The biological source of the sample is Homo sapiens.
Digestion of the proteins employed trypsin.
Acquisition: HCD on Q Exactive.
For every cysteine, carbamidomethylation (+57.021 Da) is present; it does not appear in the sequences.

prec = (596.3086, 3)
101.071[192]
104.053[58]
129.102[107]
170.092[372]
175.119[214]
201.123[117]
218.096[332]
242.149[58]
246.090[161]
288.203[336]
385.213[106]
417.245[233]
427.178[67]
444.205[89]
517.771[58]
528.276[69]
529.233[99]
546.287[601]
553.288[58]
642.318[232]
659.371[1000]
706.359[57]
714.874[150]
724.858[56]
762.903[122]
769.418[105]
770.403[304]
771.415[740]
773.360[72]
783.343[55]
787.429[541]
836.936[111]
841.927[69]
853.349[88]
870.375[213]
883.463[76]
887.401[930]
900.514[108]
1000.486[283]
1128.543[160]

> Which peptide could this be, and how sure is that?
- NMIREQDLQLEELR (0.99)

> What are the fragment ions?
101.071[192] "imm Q"
104.053[58] "imm M"
129.102[107] "?"
170.092[372] "?"
175.119[214] "y1"
201.123[117] "?"
218.096[332] "a2"
242.149[58] "internal LQ"
246.090[161] "b2"
288.203[336] "y2"
385.213[106] "y6-H2O++"
417.245[233] "y3"
427.178[67] "?"
444.205[89] "b7++"
517.771[58] "?"
528.276[69] "y4-H2O"
529.233[99] "internal REQD"
546.287[601] "y4"
553.288[58] "?"
642.318[232] "?"
659.371[1000] "y5"
706.359[57] "y11-NH3++"
714.874[150] "y11++"
724.858[56] "?"
762.903[122] "y12-NH3++"
769.418[105] "y6-H2O"
770.403[304] "y6-NH3"
771.415[740] "y12++"
773.360[72] "?"
783.343[55] "?"
787.429[541] "y6"
836.936[111] "y13++"
841.927[69] "?"
853.349[88] "?"
870.375[213] "b7-NH3"
883.463[76] "?"
887.401[930] "b7"
900.514[108] "y7"
1000.486[283] "b8"
1128.543[160] "b9"

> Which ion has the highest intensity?
m/z 659.371 is identified as y5, representing the last 5 residues (LEELR), charge 1+.

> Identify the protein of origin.
General vesicular transport factor p115 (USO1, O60763), residues 657 to 670.

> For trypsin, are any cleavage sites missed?
Total missed: 1 (after R4).